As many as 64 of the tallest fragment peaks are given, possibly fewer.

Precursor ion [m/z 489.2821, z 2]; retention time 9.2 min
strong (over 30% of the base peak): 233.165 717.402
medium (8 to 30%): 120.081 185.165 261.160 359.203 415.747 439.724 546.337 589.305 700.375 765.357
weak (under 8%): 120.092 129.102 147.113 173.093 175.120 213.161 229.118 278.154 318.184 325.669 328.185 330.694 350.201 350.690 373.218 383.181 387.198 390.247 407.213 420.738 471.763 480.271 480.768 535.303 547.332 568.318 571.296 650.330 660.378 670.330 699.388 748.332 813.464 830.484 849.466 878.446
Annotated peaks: 147.113 -> y(1) | 390.247 -> y(3) | 546.337 -> y(5) | 660.378 -> y(6) | 330.694 -> y(6)^2 | 717.402 -> y(7) | 359.203 -> y(7)^2 | 830.484 -> y(8) | 415.747 -> y(8)^2 | 261.160 -> b(2) | 318.184 -> b(3) | 129.102 -> y(1)-H2O | 373.218 -> y(3)-NH3 | 699.388 -> y(7)-H2O | 700.375 -> y(7)-NH3 | 350.201 -> y(7)-H2O^2 | 350.690 -> y(7)-NH3^2 | 813.464 -> y(8)-NH3 | 233.165 -> a(2) | 480.271 -> precursor-H2O^2 | 480.768 -> precursor-NH3^2 | 120.081 -> immonium F
Proposed peptide: FIGNGVSRK - very high
Modifications: none | Chemical formula: C43H72N14O12 | Theoretical neutral mass: 976.5454 Da | Backbone bonds with an ion: 6 of 8 | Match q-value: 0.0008 | From protein: Glutamate synthase large subunit archaeal subunit 3 (MMP0082, Q6M136) | Residues: 50-58 | Protein's organism: Methanococcus maripaludis
Apparently also in the isolation window: VIDDKMTR, charge 2, m/z 489.26; its peaks: 175.120 -> y(1) | 213.161 -> b(2) | 328.185 -> b(3) | 535.303 -> y(4) | 650.330 -> y(5) | 765.357 -> y(6) | 878.446 -> y(7)

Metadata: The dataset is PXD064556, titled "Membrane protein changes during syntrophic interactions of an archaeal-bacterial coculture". Species listed for the study: Nitratidesulfovibrio vulgaris str. Hildenborough and Methanococcus maripaludis S2. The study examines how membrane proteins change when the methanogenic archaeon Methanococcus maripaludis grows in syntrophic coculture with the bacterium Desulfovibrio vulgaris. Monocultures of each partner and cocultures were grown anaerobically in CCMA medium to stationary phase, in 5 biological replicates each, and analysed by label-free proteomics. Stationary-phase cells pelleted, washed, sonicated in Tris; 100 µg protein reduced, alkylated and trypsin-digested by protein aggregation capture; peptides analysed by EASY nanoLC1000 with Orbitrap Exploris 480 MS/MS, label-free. Recorded for this sample: treatment: monoculture; material: whole cells; medium: CCMA medium, anaerobic, 37 °C; time: stationary phase. Enzyme used for proteolysis: trypsin. The instrument was Orbitrap Exploris 480, and the fragmentation method was HCD.